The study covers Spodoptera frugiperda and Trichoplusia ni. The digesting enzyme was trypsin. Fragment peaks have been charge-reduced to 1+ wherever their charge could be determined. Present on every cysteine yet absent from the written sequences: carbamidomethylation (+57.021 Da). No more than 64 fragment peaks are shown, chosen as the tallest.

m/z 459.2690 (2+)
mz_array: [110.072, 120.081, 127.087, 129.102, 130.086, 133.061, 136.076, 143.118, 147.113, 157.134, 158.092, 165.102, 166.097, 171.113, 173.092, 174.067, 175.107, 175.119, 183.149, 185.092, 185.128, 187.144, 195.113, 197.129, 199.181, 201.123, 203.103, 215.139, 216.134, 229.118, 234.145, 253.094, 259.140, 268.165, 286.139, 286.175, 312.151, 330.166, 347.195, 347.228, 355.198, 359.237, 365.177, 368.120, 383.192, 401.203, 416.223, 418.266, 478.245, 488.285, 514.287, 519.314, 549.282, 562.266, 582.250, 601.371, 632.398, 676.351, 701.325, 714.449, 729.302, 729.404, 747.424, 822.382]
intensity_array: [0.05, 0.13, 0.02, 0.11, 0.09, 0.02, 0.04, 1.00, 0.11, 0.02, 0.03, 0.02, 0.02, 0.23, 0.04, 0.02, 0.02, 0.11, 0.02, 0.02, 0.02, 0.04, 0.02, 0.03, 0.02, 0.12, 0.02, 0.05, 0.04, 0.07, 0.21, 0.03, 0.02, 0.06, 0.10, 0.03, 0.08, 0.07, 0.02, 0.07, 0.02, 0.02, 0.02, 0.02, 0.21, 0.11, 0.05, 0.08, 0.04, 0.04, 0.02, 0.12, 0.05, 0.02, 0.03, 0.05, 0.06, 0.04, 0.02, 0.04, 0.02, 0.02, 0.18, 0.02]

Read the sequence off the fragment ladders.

Neutral mass 916.523 Da (precursor m/z 459.2690, 2+).

The y ladder begins at 19.018 (water plus a proton) and is read from the C-terminus:
y1 147.113: +128.095 = K
y2 234.145: +87.032 = S
y3 347.228: +113.083 = L/I
y4 418.266: +71.038 = A
y5 519.314: +101.048 = T
y6 632.398: +113.084 = L/I
y7 747.424: +115.026 = D
MH+ minus the last y ion: 170.11 = a gap that could be A + V, or G + L/I

We read the b series from the N-terminus, starting from a proton (1.007):
b2 171.113: +170.106 = a gap that could be A + V, or G + L/I
b3 286.139: +115.026 = D

Sequence with mass gaps: [170.106 Da]DLTALSK. L stands for leucine or isoleucine, which have the same mass.

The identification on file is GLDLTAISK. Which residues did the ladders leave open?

The gap of 170.106 is GL, calculated 170.106.
Peptide mass: 916.523 Da (calculated).

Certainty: 0.99
Assignments: y1 147.113; y2 234.145; y3 347.228; y4 418.266; y5 519.314; y6 632.398; y7 747.424; b2 171.113; b3 286.139; y1-H2O 129.102; y1-NH3 130.086; y2-H2O 216.134; y4-NH3^2 201.123; a2 143.118; int AI-CO 157.134; int TA 173.092; int AI 185.128; int LT-CO 187.144; int LT-H2O 197.129; int LT 215.139; int LD 229.118; int LTA-H2O 268.165; int LTA 286.175; int DLT 330.166; int DLTA 401.203